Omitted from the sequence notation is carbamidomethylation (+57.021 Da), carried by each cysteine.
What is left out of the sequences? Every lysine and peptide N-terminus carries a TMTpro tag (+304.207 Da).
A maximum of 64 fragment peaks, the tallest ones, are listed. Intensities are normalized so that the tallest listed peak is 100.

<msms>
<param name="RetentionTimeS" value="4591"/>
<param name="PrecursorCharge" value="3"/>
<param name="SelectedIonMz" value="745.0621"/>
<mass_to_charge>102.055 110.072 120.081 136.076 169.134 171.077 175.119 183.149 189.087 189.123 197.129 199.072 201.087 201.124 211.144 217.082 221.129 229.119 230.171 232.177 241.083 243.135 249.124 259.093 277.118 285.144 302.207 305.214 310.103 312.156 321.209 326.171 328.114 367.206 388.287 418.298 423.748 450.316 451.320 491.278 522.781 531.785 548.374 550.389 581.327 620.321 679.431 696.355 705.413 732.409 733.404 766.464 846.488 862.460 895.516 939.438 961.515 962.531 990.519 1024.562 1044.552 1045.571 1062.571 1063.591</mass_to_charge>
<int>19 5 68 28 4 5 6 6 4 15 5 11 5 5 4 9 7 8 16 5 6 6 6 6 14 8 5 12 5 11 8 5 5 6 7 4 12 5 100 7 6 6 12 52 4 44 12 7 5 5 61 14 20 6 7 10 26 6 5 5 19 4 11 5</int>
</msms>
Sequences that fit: {"GEEILDTFEESEVK": "almost certain, 99%"}
Mods: only the fixed ones | Calculated mass: 2232.1659 Da | Intensity explained: 67% | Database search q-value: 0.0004 | Precursor neutral mass: 2232.164 Da | Residues the ladder does not order: G1-E2, F8-E10
Marked peaks:
102.055	immonium E
120.081	immonium F
189.087	internal DT-CO
199.072	internal DT-H2O
201.124	internal LD-CO
217.082	internal DT
221.129	internal TF-CO
229.119	internal LD
241.083	internal EE-H2O
243.135	internal EI
249.124	internal TF
259.093	internal EE
277.118	internal FE
305.214	whole tag
451.320	y1
491.278	b2
550.389	y2
620.321	b3
679.431	y3
705.413	a4
733.404	b4
766.464	y4
846.488	b5
961.515	b6
1044.552	b7-H2O
1062.571	b7

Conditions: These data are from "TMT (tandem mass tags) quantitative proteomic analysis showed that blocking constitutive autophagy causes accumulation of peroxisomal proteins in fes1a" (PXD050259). Sample organism: Arabidopsis thaliana. The proteins were cleaved with trypsin. Instrument used: Q Exactive HF. Fragmentation used: HCD.